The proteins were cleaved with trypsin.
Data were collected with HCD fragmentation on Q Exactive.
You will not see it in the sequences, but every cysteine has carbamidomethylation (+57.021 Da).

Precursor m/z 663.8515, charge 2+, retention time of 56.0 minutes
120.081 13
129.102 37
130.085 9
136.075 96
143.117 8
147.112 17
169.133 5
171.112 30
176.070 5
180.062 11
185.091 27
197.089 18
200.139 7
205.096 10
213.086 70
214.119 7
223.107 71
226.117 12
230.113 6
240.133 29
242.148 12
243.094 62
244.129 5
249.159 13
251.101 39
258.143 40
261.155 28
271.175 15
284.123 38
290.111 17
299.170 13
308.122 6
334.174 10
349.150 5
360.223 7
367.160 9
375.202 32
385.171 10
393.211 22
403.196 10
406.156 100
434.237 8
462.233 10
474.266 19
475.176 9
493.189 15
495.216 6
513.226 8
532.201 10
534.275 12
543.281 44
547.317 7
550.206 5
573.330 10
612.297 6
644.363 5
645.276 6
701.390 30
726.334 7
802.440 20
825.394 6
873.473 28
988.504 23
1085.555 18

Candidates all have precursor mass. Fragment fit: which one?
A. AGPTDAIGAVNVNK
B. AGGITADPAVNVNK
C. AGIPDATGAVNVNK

Answer: C
Matched ions (b and y): 9 for A, 7 for B and 13 for C.

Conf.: 99%
Annotation:
y1	147.112
y2	261.155
y3	360.223
y4	474.266
y5	573.330
y6	644.363
y7	701.390
y8	802.440
y9	873.473
y10	988.504
y11	1085.555
y11++	543.281
b3	242.148
y1-H2O	129.102
y1-NH3	130.085
y2-NH3	244.129
y8-NH3++	393.211
y11-H2O++	534.275
ATG internal	230.113
PDA internal	284.123
PDAT internal	385.171
PDATGA internal	513.226